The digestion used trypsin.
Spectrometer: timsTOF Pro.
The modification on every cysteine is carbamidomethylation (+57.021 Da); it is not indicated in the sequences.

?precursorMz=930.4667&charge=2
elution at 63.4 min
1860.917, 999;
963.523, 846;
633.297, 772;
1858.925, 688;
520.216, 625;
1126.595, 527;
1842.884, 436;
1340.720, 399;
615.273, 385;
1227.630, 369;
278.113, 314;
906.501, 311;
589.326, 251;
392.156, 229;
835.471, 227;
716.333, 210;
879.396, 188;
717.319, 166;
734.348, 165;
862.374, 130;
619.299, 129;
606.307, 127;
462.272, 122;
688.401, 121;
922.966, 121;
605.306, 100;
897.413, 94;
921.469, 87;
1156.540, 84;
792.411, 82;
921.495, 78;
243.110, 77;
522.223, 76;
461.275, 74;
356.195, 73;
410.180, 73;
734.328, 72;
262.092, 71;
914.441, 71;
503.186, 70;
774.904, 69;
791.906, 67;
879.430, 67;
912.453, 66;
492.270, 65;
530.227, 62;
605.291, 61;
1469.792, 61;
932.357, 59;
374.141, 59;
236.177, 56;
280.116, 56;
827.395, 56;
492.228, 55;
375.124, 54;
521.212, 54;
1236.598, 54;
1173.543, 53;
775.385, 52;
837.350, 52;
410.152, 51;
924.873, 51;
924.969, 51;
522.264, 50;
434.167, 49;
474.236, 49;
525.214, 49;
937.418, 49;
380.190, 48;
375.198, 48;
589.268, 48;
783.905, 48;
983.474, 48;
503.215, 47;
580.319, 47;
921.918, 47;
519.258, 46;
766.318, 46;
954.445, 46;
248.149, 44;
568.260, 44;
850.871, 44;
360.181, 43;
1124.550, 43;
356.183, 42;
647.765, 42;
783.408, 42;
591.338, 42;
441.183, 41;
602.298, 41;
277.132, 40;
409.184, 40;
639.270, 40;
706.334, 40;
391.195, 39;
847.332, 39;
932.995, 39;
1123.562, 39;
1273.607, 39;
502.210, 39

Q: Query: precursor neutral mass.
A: The value is 1858.919 Da, the product of (m/z − 1.00728) and 2.

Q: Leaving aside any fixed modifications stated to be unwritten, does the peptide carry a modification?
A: None to report.

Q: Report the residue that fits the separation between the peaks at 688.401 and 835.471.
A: Subtraction gives 147.070, which matches the residue mass of phenylalanine (F) (147.068).

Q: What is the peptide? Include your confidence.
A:
#1 NYNQITYGAFVQNTVK	99%

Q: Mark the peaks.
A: 243.110 (int(NQ)); 278.113 (b2); 356.195 (int(NQI)); 374.141 (b3-H2O); 375.124 (b3-NH3); 392.156 (b3); 461.275 (y4); 502.210 (b4-H2O); 503.186 (b4-NH3); 519.258 (int(YNQI)); 520.216 (b4); 589.326 (y5); 605.306 (y11-H2O 2+); 633.297 (b5); 688.401 (y6); 716.333 (b6-H2O); 717.319 (b6-NH3); 734.348 (b6); 783.408 (y14-NH3 2+); 783.905 (y14-NH3 2+ iso1); 791.906 (y14 2+); 792.411 (y14 2+ iso1); 835.471 (y7); 879.396 (b7-H2O); 897.413 (b7); 906.501 (y8); 921.469 (precursor-H2O 2+); 937.418 (b8-NH3); 954.445 (b8); 963.523 (y9); 1126.595 (y10); 1227.630 (y11); 1340.720 (y12)

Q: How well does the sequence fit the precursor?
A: The theoretical m/z is 930.4680, which gives an error of -1.4 ppm.

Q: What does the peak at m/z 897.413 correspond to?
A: Peak m/z 897.413 -> b7: the first 7 residues (NYNQITY), charge 1+.

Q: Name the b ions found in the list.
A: b2, b3, b4, b5, b6, b7 and b8.

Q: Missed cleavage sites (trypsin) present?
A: The peptide contains none.